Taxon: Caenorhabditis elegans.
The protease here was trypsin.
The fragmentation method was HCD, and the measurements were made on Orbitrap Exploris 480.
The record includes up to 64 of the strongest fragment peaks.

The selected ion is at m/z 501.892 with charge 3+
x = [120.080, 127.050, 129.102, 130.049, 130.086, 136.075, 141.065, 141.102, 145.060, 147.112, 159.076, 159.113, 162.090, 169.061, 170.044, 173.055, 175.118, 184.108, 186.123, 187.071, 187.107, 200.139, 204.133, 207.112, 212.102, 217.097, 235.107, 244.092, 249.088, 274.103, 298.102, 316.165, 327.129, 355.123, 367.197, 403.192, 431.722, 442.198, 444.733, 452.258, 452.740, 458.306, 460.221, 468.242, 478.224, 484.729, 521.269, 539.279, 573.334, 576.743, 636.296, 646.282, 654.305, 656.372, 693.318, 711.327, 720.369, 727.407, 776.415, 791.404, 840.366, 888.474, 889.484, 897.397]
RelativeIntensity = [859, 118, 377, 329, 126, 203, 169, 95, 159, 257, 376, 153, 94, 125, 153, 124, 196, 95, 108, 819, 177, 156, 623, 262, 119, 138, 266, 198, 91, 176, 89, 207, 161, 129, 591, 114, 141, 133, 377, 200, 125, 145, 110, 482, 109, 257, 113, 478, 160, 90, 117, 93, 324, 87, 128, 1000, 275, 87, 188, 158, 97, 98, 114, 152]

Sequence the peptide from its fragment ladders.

The neutral mass calculated from the precursor m/z 501.892 and charge 3+ is 1502.654 Da.

In the y series, reading runs from the C-terminus and begins at water plus a proton (19.018):
y1 147.112: +128.094 = K
y2 204.133: +57.021 = G
y3 367.197: +163.064 = Y
y4 468.242: +101.045 = T
y5 539.279: +71.037 = A
y6 654.305: +115.026 = D
y7 711.327: +57.022 = G
y8 840.366: +129.039 = E
y9 897.397: +57.031 = G
MH+ exceeds the last y ion by 606.26, corresponding to residues left unassigned

Starting from a proton (1.007), the b series reads from the N-terminus:
b2 235.107: +234.100 = a gap consistent with A + Y, or F + S, or H + P
b(n) 478.224: +243.117 = a gap consistent with D + K, or G + W, or R + S

b 478.224 plus y 897.397 differs from the neutral mass plus two protons by 129.05 = E

That gives [gap 234.100][gap 243.117]EGEGDATYGK; these steps do not settle the rest.

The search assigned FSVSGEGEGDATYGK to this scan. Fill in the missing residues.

234.100 = FS (calculated 234.100)
243.117 = VSG (calculated 243.122)
The whole peptide comes to 1502.653 Da, against 1502.654 measured.

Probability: 0.99
Peak assignments:
120.080	imm. F
127.050	int. SG-H2O
129.102	y1-H2O
130.086	y1-NH3
136.075	imm. Y
145.060	int. SG
147.112	y1
159.076	int. GE-CO
169.061	int. GE-H2O
173.055	int. GD
186.123	y2-H2O
187.071	int. GE
187.107	y2-NH3
204.133	y2
207.112	a2
217.097	b2-H2O
235.107	b2
244.092	int. GEG
274.103	int. SGE
316.165	b3-H2O
367.197	y3
403.192	b4-H2O
460.221	b5-H2O
468.242	y4
478.224	b5
521.269	y5-H2O
539.279	y5
576.743	y12-H2O^2
636.296	y6-H2O
646.282	b7-H2O
654.305	y6
693.318	y7-H2O
711.327	y7
840.366	y8
897.397	y9